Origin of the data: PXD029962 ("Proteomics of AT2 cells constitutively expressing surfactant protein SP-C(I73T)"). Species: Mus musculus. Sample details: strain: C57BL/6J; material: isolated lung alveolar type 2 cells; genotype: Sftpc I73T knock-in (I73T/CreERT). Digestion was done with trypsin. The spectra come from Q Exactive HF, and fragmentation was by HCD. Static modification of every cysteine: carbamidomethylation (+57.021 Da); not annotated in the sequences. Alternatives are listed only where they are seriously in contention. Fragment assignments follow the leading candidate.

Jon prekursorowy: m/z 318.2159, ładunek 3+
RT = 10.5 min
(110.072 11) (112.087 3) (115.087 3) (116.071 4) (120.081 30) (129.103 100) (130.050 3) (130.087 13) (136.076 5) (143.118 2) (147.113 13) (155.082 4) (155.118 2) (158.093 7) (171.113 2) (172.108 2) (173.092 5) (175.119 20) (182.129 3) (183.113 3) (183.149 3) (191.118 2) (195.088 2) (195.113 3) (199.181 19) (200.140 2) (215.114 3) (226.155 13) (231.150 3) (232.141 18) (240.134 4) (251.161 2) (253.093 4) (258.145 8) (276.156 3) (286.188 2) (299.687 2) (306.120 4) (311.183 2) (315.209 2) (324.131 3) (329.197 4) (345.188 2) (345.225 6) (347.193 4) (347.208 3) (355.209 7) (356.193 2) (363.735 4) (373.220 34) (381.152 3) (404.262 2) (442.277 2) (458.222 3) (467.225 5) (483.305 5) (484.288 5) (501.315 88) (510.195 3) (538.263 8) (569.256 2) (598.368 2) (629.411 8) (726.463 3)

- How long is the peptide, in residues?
  Residue count: 8.

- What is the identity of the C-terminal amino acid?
  Lysine [K].

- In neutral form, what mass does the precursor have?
  951.626 Da, obtained as 3 × (m/z − 1.00728).

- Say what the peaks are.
  y1 = 147.113, y3 = 404.262, y4 = 501.315, y4++ = 251.161, y5 = 629.411, y5++ = 315.209, y6 = 726.463, y6++ = 363.735, y1-H2O = 129.103, y1-NH3 = 130.087, y2-NH3 = 286.188, y4-H2O = 483.305, y4-NH3 = 484.288, a2 = 199.181, int PTR = 355.209, Imm-R-NH3 = 112.087

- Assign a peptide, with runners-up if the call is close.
  ILPKPTRK
Probability: 99%
Further peaks fit a co-eluting peptide: ADHGEPIGR (3+), giving y1 = 175.119, y2 = 232.141, b3 = 324.131, y3 = 345.225, b4 = 381.152, y4 = 442.277, b5 = 510.195